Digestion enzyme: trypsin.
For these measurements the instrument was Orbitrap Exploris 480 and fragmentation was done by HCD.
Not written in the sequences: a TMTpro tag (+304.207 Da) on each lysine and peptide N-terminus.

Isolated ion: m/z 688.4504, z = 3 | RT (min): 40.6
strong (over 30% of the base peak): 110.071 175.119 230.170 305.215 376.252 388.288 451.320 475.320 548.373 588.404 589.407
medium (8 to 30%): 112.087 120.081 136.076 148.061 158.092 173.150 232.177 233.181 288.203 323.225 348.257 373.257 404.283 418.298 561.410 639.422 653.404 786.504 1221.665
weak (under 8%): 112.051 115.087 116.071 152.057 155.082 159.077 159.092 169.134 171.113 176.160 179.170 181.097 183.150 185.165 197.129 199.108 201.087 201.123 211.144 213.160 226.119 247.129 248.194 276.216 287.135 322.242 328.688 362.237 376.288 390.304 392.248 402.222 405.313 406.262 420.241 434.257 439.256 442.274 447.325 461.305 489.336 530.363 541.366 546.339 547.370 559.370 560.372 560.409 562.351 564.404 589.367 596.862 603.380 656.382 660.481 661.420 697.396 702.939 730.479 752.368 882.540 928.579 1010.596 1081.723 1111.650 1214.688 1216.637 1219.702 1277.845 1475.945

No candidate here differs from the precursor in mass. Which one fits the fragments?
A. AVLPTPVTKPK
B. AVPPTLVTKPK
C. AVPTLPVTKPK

Result: A, AVLPTPVTKPK. In terms of matched b and y ions, the counts are 11 for A, 6 for B and 9 for C.

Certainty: almost certain, 99%
Fragment matches: 451.320 y1; 548.373 y2; 1081.723 y4; 541.366 y4++; 1277.845 y6; 639.422 y6++; 1475.945 y8; 376.252 b1; 475.320 b2; 588.404 b3; 786.504 b5; 530.363 y2-H2O; 348.257 a1; 447.325 a2; 560.409 a3; 730.479 int PVTK; 928.579 int PTPVTK; 305.215 tag ion